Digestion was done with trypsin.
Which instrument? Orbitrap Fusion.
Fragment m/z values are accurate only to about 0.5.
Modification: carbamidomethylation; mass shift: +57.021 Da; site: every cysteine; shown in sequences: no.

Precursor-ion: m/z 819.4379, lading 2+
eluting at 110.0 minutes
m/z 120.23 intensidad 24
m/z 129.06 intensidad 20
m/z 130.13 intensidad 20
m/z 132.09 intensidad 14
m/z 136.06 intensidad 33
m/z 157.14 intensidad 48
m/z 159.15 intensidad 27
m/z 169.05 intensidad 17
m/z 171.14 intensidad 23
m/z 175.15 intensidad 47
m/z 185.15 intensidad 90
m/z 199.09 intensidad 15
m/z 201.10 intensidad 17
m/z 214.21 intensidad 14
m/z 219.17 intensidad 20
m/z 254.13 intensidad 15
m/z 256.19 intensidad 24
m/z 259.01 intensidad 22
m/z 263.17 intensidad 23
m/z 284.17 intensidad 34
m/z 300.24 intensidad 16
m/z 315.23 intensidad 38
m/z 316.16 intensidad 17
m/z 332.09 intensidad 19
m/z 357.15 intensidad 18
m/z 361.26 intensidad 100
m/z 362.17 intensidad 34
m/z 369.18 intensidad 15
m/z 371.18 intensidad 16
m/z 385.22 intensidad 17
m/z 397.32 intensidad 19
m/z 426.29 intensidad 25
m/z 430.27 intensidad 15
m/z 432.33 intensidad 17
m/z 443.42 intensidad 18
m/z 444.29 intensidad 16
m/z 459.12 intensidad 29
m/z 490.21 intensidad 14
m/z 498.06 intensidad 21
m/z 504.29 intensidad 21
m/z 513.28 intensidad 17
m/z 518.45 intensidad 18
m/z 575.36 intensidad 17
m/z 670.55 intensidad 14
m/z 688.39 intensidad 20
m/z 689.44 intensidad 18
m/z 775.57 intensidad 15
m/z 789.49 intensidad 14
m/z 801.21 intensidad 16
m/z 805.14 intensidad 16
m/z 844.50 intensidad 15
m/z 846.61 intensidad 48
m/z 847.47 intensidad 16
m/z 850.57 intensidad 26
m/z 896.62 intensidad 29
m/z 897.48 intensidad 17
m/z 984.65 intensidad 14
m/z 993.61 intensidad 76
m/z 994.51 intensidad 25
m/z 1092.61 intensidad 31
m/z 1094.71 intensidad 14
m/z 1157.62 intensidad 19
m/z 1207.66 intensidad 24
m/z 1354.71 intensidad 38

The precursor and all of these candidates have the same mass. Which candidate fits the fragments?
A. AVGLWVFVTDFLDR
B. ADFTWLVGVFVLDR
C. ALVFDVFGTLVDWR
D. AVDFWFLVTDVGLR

C, ALVFDVFGTLVDWR. Matches (b and y ions) = 2 for A, 2 for B, 12 for C and 3 for D.

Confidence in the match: confident
Peak labels: 175.15: y1; 361.26: y2; 575.36: y4; 688.39: y5; 789.49: y6; 846.61: y7; 993.61: y8; 1092.61: y9; 1207.66: y10; 1354.71: y11; 185.15: b2; 284.17: b3; 256.19: a3; 157.14: a2 or y1-18; 120.23: immonium F; 159.15: immonium W; 362.17: y2 13C; 847.47: y7 13C; 994.51: y8 13C